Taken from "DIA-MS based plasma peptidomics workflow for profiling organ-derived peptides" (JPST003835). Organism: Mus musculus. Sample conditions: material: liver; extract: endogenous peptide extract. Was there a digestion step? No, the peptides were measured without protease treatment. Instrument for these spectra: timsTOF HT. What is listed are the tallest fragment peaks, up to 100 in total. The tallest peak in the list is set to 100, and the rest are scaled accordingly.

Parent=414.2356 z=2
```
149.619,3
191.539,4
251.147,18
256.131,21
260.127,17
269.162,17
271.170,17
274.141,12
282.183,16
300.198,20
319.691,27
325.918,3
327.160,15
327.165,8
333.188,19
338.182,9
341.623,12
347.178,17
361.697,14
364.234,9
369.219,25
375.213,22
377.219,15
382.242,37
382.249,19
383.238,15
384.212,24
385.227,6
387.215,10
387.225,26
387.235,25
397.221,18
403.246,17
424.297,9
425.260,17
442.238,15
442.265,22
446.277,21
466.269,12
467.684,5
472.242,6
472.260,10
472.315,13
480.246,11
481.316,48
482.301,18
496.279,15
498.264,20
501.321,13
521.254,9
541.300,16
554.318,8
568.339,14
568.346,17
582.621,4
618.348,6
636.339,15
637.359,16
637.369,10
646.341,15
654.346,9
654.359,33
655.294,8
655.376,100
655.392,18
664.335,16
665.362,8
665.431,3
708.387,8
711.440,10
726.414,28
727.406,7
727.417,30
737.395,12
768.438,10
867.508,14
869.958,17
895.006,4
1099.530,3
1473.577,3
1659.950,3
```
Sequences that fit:
* TASSVLLH [very strong]
PTMs: none; Elemental formula: C36H62N10O12; Error: +2.1 ppm; Cleavages seen: 6 of 7; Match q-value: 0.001
Labelled peaks: 655.376 -> y6 | 481.316 -> y4 | 382.242 -> y3 | 726.414 -> y7 | 387.225 -> internal-SSVL | 256.131 -> internal-SSV-H2O | 260.127 -> b3 | 568.346 -> y5 | 269.162 -> y2 | 541.300 -> b6-H2O | 274.141 -> internal-SSV | 637.369 -> y6-H2O | 364.234 -> y3-H2O